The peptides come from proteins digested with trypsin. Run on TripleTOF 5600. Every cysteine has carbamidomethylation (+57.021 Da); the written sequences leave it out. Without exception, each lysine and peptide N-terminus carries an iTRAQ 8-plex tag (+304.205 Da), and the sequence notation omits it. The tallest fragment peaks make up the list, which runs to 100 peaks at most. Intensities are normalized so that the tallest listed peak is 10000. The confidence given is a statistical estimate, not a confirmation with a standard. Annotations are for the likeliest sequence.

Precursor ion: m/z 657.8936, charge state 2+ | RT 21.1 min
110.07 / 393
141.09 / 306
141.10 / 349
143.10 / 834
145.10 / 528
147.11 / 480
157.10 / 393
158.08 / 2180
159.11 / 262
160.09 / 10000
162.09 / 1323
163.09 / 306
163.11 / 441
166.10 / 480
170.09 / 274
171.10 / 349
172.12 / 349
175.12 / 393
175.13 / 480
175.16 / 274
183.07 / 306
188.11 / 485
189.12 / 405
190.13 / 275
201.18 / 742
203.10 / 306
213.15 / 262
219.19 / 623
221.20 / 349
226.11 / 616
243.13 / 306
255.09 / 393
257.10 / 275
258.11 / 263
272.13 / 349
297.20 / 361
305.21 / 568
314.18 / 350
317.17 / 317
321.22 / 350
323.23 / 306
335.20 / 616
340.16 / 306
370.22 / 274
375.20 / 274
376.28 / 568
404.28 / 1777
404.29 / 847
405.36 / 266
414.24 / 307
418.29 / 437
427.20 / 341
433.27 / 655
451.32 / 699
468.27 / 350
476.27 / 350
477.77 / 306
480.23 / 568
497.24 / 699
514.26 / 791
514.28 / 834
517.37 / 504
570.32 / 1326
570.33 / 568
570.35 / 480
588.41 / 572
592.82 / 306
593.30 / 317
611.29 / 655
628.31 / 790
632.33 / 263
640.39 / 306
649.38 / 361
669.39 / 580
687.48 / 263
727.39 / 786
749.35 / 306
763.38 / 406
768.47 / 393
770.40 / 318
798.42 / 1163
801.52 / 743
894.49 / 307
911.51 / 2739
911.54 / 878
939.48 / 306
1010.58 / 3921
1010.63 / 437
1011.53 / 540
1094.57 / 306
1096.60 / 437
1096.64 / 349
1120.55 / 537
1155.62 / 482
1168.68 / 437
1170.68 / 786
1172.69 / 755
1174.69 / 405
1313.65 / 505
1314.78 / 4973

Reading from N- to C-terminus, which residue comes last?
Arginine, written R.

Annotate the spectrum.
514.28 y4, 628.31 y5 +N, 727.39 y6 +V, 798.42 y7 +A, 911.51 y8 +L, 404.28 b1 +V, 517.37 b2 +L, 588.41 b3 +A, 687.48 b4 +V, 801.52 b5 +N, 272.13 y2-NH3, 497.24 y4-NH3, 611.29 y5-NH3, 894.49 y8-NH3, 376.28 a1, 649.38 precursor-NH3++

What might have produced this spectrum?
VLAVNPQNR, 0.99

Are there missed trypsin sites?
No.

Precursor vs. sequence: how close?
By calculation the m/z is 657.8934, which means an error of +0.3 ppm.